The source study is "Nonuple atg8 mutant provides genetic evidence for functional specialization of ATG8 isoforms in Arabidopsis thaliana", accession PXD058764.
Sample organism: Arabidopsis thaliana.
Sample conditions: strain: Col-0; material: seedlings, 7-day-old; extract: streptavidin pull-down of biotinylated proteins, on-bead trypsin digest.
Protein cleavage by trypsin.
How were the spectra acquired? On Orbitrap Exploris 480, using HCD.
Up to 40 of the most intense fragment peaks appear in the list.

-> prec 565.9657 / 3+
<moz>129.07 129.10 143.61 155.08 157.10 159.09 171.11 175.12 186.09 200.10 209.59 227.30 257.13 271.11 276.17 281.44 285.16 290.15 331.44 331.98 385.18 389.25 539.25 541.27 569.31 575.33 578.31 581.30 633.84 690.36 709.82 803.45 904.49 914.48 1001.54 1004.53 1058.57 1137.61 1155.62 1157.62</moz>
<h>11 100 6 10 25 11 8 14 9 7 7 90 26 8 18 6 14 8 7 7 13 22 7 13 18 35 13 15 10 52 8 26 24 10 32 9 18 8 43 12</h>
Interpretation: GVQGAQPGPTLDWITR
Estimated probability: 0.50
Also possible: GVQGAQPGPTLDWLTR (confidence 0.50)
Observed mass: 1694.875 Da
Interpreted peaks, assuming the first: 129.10 is a2, 690.36 is y5, 1155.62 is y10, 575.33 is y4, 1001.54 is y8, 803.45 is y6, 257.13 is QGA internal, 157.10 is b2, 904.49 is y7, 389.25 is y3, 569.31 is y10-H2O(2+), 1058.57 is y9, 276.17 is y2, 581.30 is PGPTLD internal, 285.16 is b3, 175.12 is y1, 578.31 is y10(2+), 541.27 is b6, 385.18 is QGAQ internal, 129.07 is GA internal, 159.09 is imm(W), 155.08 is PG internal, 186.09 is QG internal, 1137.61 is y10-H2O, 200.10 is AQ internal